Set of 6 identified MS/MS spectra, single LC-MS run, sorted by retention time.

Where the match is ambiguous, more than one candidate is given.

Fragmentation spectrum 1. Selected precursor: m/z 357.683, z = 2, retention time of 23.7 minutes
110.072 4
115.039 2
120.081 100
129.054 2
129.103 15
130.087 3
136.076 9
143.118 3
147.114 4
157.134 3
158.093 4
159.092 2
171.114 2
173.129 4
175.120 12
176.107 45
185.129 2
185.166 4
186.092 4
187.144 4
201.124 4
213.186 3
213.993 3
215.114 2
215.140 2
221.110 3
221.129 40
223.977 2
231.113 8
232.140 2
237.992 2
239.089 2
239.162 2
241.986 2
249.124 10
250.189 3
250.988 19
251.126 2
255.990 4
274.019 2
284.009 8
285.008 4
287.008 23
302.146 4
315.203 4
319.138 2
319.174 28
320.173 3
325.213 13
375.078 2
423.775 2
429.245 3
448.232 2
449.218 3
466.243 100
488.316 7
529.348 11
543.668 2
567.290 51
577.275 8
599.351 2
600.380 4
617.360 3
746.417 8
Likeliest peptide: FTFSGR
Est. probability: 99%
Modifications: none; Formula: C33H47N9O9; Calculated monoisotopic mass: 713.3497 Da; Share of listed intensity explained: 57%; Order not shown by the fragments: none
Peak assignments:
110.072 4 n/a
115.039 2 n/a
120.081 100 Imm-F
129.054 2 n/a
129.103 15 n/a
130.087 3 n/a
136.076 9 n/a
143.118 3 n/a
147.114 4 n/a
157.134 3 n/a
158.093 4 y1-NH3
159.092 2 n/a
171.114 2 n/a
173.129 4 n/a
175.120 12 y1
176.107 45 n/a
185.129 2 n/a
185.166 4 n/a
186.092 4 n/a
187.144 4 n/a
201.124 4 n/a
213.186 3 n/a
213.993 3 n/a
215.114 2 y2-NH3
215.140 2 n/a
221.110 3 n/a
221.129 40 a2
223.977 2 n/a
231.113 8 b2-H2O
232.140 2 y2
237.992 2 n/a
239.089 2 n/a
239.162 2 n/a
241.986 2 n/a
249.124 10 b2
250.189 3 n/a
250.988 19 n/a
251.126 2 n/a
255.990 4 n/a
274.019 2 n/a
284.009 8 n/a
285.008 4 n/a
287.008 23 n/a
302.146 4 y3-NH3
315.203 4 n/a
319.138 2 n/a
319.174 28 y3
320.173 3 n/a
325.213 13 n/a
375.078 2 n/a
423.775 2 n/a
429.245 3 n/a
448.232 2 y4-H2O
449.218 3 y4-NH3
466.243 100 y4
488.316 7 n/a
529.348 11 n/a
543.668 2 n/a
567.290 51 y5
577.275 8 n/a
599.351 2 n/a
600.380 4 n/a
617.360 3 n/a
746.417 8 n/a

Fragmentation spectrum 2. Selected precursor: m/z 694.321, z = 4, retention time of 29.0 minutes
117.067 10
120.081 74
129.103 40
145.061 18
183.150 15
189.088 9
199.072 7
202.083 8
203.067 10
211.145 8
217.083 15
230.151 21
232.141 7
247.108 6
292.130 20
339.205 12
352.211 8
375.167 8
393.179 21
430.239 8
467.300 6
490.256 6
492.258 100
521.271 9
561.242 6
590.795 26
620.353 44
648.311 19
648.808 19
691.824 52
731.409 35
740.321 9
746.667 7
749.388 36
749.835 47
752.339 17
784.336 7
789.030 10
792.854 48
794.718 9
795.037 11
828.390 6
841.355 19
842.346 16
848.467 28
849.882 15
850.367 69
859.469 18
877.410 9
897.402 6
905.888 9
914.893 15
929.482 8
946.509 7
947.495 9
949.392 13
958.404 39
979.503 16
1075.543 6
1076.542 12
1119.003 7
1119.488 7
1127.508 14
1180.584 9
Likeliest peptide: SGFTKPIQSEN[Deamidated]SDSDSNMVEKPYGR
Est. probability: 99%
Modifications: deamidation on N11; Formula: C116H180N32O45S; Calculated monoisotopic mass: 2773.2501 Da; Share of listed intensity explained: 81%; Order not shown by the fragments: S1-G2, P6-I7, S12-D13, P22-Y23, G24-R25
Peak assignments:
117.067 10 a2
120.081 74 Imm-F
129.103 40 n/a
145.061 18 b2
183.150 15 int PI-CO
189.088 9 int SE-CO
199.072 7 int SE-H2O
202.083 8 int SN
203.067 10 int N[Deamidated]S
211.145 8 int PI
217.083 15 int SE
230.151 21 int TK
232.141 7 y2
247.108 6 n/a
292.130 20 b3
339.205 12 int PIQ
352.211 8 n/a
375.167 8 b4-H2O
393.179 21 b4
430.239 8 b8++
467.300 6 int KPIQ
490.256 6 y8++
492.258 100 y4
521.271 9 b5
561.242 6 n/a
590.795 26 y10++
620.353 44 y5
648.311 19 y11++
648.808 19 y11++ iso1
691.824 52 y12++
731.409 35 b7
740.321 9 n/a
746.667 7 n/a
749.388 36 y6
749.835 47 n/a
752.339 17 n/a
784.336 7 y14-NH3++
789.030 10 n/a
792.854 48 y14++
794.718 9 n/a
795.037 11 n/a
828.390 6 y22+++
841.355 19 b16++
842.346 16 n/a
848.467 28 y7
849.882 15 n/a
850.367 69 y15++
859.469 18 b8
877.410 9 y23+++
897.402 6 n/a
905.888 9 y16-H2O++
914.893 15 y16++
929.482 8 b9-NH3
946.509 7 b9
947.495 9 n/a
949.392 13 y17-H2O++
958.404 39 y17++
979.503 16 y8
1075.543 6 b10
1076.542 12 n/a
1119.003 7 y20-NH3++
1119.488 7 n/a
1127.508 14 y20++
1180.584 9 y10

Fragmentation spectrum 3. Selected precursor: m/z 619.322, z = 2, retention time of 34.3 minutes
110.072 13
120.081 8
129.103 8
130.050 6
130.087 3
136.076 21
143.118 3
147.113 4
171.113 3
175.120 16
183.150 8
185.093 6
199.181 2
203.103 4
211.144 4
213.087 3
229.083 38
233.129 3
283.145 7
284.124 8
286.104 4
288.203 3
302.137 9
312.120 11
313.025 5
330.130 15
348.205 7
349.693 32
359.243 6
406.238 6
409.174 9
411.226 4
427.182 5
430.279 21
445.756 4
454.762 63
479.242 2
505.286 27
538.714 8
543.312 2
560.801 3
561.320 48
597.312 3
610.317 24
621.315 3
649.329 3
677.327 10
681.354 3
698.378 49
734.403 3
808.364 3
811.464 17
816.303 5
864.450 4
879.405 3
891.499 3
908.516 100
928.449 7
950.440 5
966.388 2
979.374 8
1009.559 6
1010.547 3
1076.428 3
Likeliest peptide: [Acetyl]-GETPLHMAAIR
Est. probability: 99%
Modifications: acetylation on the N-terminus; Formula: C53H88N16O16S; Calculated monoisotopic mass: 1236.6285 Da; Share of listed intensity explained: 79%; Order not shown by the fragments: G1-E2
Peak assignments:
110.072 13 Imm-H
120.081 8 n/a
129.103 8 n/a
130.050 6 n/a
130.087 3 n/a
136.076 21 n/a
143.118 3 n/a
147.113 4 n/a
171.113 3 n/a
175.120 16 y1
183.150 8 int PL-CO
185.093 6 n/a
199.181 2 n/a
203.103 4 n/a
211.144 4 int PL
213.087 3 n/a
229.083 38 b2
233.129 3 n/a
283.145 7 n/a
284.124 8 n/a
286.104 4 n/a
288.203 3 y2
302.137 9 a3
312.120 11 b3-H2O
313.025 5 n/a
330.130 15 b3
348.205 7 int PLH
349.693 32 y6++
359.243 6 y3
406.238 6 y7++
409.174 9 b4-H2O
411.226 4 n/a
427.182 5 b4
430.279 21 y4
445.756 4 n/a
454.762 63 y8++
479.242 2 int PLHM
505.286 27 y9++
538.714 8 n/a
543.312 2 n/a
560.801 3 y10-H2O++
561.320 48 y5
597.312 3 n/a
610.317 24 p-H2O++
621.315 3 int PLHMAA
649.329 3 a6
677.327 10 b6
681.354 3 y6-NH3
698.378 49 y6
734.403 3 n/a
808.364 3 b7
811.464 17 y7
816.303 5 n/a
864.450 4 n/a
879.405 3 b8
891.499 3 n/a
908.516 100 y8
928.449 7 n/a
950.440 5 b9
966.388 2 n/a
979.374 8 n/a
1009.559 6 y9
1010.547 3 n/a
1076.428 3 n/a

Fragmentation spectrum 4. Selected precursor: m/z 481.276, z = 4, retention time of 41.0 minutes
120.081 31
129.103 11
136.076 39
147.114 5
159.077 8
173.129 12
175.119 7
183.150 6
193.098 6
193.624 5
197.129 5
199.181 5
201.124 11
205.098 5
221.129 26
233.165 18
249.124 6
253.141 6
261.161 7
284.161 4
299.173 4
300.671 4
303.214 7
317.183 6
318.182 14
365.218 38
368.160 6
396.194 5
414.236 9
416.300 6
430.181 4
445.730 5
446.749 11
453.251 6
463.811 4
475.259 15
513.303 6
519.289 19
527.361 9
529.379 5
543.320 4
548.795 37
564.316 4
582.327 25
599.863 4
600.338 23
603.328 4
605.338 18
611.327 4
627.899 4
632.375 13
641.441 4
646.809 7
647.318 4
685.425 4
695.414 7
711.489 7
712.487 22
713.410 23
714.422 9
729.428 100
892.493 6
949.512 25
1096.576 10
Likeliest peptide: KSTPVSILFGYPLSERK
Est. probability: 99%
Modifications: none; Formula: C89H144N22O25; Calculated monoisotopic mass: 1921.0673 Da; Share of listed intensity explained: 71%; Order not shown by the fragments: K1-T3, S14-E15
Peak assignments:
120.081 31 Imm-F
129.103 11 y1-H2O
136.076 39 Imm-Y
147.114 5 y1
159.077 8 n/a
173.129 12 int SI-CO
175.119 7 n/a
183.150 6 n/a
193.098 6 n/a
193.624 5 n/a
197.129 5 int PV
199.181 5 n/a
201.124 11 int SI
205.098 5 int FG
221.129 26 n/a
233.165 18 int LF-CO
249.124 6 n/a
253.141 6 n/a
261.161 7 int LF
284.161 4 int PVS
299.173 4 b3-H2O
300.671 4 b6++
303.214 7 y2
317.183 6 b3
318.182 14 int LFG
365.218 38 y6++
368.160 6 int FGY
396.194 5 n/a
414.236 9 b4
416.300 6 n/a
430.181 4 n/a
445.730 5 n/a
446.749 11 y7++
453.251 6 n/a
463.811 4 n/a
475.259 15 y8++
513.303 6 b5
519.289 19 y4
527.361 9 n/a
529.379 5 n/a
543.320 4 n/a
548.795 37 y9++
564.316 4 n/a
582.327 25 b6-H2O
599.863 4 n/a
600.338 23 b6
603.328 4 n/a
605.338 18 y10++
611.327 4 n/a
627.899 4 n/a
632.375 13 y5
641.441 4 n/a
646.809 7 n/a
647.318 4 n/a
685.425 4 n/a
695.414 7 b7-H2O
711.489 7 n/a
712.487 22 n/a
713.410 23 n/a
714.422 9 n/a
729.428 100 y6
892.493 6 y7
949.512 25 y8
1096.576 10 y9

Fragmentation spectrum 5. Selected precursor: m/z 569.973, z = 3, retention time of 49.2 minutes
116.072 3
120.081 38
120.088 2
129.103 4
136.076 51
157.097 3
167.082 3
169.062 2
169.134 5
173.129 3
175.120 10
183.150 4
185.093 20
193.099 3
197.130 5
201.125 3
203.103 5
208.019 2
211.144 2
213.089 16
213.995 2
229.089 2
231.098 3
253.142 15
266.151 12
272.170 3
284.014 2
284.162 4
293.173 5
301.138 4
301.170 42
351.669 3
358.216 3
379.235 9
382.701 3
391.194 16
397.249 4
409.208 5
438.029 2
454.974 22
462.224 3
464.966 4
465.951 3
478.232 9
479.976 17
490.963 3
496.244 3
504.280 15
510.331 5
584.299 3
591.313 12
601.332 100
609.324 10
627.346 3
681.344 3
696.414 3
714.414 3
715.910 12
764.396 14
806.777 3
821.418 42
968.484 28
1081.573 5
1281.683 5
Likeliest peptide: [Acetyl]-STPVSILFGYPLSER
Est. probability: 99%
Modifications: acetylation on the N-terminus; Formula: C79H122N18O24; Calculated monoisotopic mass: 1706.8879 Da; Share of listed intensity explained: 70%; Order not shown by the fragments: S1-T2, P3-V4, S5-I6, S13-E14
Peak assignments:
116.072 3 n/a
120.081 38 Imm-F
120.088 2 n/a
129.103 4 n/a
136.076 51 Imm-Y
157.097 3 n/a
167.082 3 n/a
169.062 2 n/a
169.134 5 int PV-CO
173.129 3 int SI-CO
175.120 10 y1
183.150 4 int PL-CO
185.093 20 n/a
193.099 3 n/a
197.130 5 int PV
201.125 3 int SI
203.103 5 a2
208.019 2 n/a
211.144 2 int PL
213.089 16 b2-H2O
213.995 2 n/a
229.089 2 n/a
231.098 3 b2
253.142 15 n/a
266.151 12 int PVS-H2O
272.170 3 n/a
284.014 2 n/a
284.162 4 int PVS
293.173 5 n/a
301.138 4 n/a
301.170 42 y5++
351.669 3 n/a
358.216 3 n/a
379.235 9 n/a
382.701 3 y6++
391.194 16 y3
397.249 4 n/a
409.208 5 b4-H2O
438.029 2 n/a
454.974 22 n/a
462.224 3 n/a
464.966 4 n/a
465.951 3 n/a
478.232 9 n/a
479.976 17 n/a
490.963 3 n/a
496.244 3 b5-H2O
504.280 15 y4
510.331 5 int PVSIL
584.299 3 n/a
591.313 12 n/a
601.332 100 y5
609.324 10 b6-H2O
627.346 3 n/a
681.344 3 n/a
696.414 3 n/a
714.414 3 n/a
715.910 12 n/a
764.396 14 y6
806.777 3 n/a
821.418 42 y7
968.484 28 y8
1081.573 5 y9
1281.683 5 y11

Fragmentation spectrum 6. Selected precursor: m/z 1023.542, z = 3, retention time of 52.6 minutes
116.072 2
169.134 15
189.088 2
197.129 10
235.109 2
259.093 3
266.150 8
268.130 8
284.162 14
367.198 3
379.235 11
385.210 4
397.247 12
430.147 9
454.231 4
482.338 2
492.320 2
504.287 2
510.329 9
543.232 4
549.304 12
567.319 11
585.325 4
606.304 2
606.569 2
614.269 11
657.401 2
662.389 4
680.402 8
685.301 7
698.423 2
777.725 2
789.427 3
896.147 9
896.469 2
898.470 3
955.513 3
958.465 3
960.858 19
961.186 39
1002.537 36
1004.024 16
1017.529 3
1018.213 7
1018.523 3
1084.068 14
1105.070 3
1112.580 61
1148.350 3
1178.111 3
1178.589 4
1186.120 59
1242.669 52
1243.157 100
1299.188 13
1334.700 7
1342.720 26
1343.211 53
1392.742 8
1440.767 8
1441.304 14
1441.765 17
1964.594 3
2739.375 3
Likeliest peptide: STPVSILFGYPLSERKQMALLMQMTAR
Est. probability: 90%
Modifications: none; Formula: C136H226N36O38S3; Calculated monoisotopic mass: 3067.6021 Da; Share of listed intensity explained: 64%; Order not shown by the fragments: S1-T2, P3-V4, P11-E14, R15-M22, Q23-R27
Peak assignments:
116.072 2 n/a
169.134 15 int PV-CO
189.088 2 b2
197.129 10 int PV
235.109 2 n/a
259.093 3 n/a
266.150 8 int PVS-H2O
268.130 8 b3-H2O
284.162 14 int PVS
367.198 3 b4-H2O
379.235 11 n/a
385.210 4 b4
397.247 12 int PVSI
430.147 9 n/a
454.231 4 b5-H2O
482.338 2 n/a
492.320 2 n/a
504.287 2 n/a
510.329 9 int PVSIL
543.232 4 n/a
549.304 12 n/a
567.319 11 b6-H2O
585.325 4 b6
606.304 2 y5
606.569 2 n/a
614.269 11 n/a
657.401 2 int PVSILF
662.389 4 n/a
680.402 8 b7-H2O
685.301 7 n/a
698.423 2 n/a
777.725 2 n/a
789.427 3 y13++
896.147 9 n/a
896.469 2 n/a
898.470 3 n/a
955.513 3 n/a
958.465 3 n/a
960.858 19 y25+++
961.186 39 y25+++ iso1
1002.537 36 y17++
1004.024 16 n/a
1017.529 3 p-H2O+++
1018.213 7 n/a
1018.523 3 n/a
1084.068 14 y18++
1105.070 3 n/a
1112.580 61 y19++
1148.350 3 n/a
1178.111 3 n/a
1178.589 4 n/a
1186.120 59 y20++
1242.669 52 y21++
1243.157 100 n/a
1299.188 13 y22++
1334.700 7 n/a
1342.720 26 y23++
1343.211 53 y23++ iso1
1392.742 8 n/a
1440.767 8 y25++
1441.304 14 n/a
1441.765 17 n/a
1964.594 3 n/a
2739.375 3 n/a

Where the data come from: Material from Homo sapiens was analysed. The protein sample was treated with trypsin for digestion. Frag. method: HCD.